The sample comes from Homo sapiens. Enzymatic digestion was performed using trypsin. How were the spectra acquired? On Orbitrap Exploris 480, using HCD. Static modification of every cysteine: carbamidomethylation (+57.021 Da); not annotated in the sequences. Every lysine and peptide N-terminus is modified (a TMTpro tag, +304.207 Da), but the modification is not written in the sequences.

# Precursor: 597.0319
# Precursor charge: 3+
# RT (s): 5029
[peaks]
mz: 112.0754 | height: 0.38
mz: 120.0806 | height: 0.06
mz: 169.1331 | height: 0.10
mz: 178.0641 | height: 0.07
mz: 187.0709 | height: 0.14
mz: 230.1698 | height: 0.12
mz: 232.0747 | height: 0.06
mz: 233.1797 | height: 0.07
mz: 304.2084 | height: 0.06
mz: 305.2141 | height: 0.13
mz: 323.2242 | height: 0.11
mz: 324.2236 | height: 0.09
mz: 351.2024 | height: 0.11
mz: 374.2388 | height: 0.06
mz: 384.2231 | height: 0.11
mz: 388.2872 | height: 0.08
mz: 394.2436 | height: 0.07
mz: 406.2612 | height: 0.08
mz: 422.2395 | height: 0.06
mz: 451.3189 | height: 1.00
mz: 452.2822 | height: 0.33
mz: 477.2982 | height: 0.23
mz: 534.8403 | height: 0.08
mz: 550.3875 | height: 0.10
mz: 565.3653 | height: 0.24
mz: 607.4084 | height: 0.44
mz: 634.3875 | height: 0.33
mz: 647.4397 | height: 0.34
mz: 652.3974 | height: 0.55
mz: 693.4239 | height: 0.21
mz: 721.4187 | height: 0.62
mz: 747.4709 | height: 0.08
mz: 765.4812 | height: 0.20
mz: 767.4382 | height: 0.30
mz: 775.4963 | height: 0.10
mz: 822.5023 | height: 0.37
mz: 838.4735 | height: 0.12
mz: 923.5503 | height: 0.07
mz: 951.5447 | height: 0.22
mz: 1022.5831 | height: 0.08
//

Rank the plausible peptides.
TAPFPPVGAPVK (near certain, 99%)

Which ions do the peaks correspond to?
451.3189 = y(1); 721.4187 = b(4); 647.4397 = y(3); 477.2982 = b(2); 693.4239 = a(4); 305.2141 = intact tag; 351.2024 = internal PPVG; 550.3875 = y(2); 775.4963 = y(5); 324.2236 = y(3)²⁺; 406.2612 = b(1); 534.8403 = y(8)²⁺; 422.2395 = internal PPVGA; 120.0806 = Imm-F

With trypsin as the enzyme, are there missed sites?
Missed sites: 0.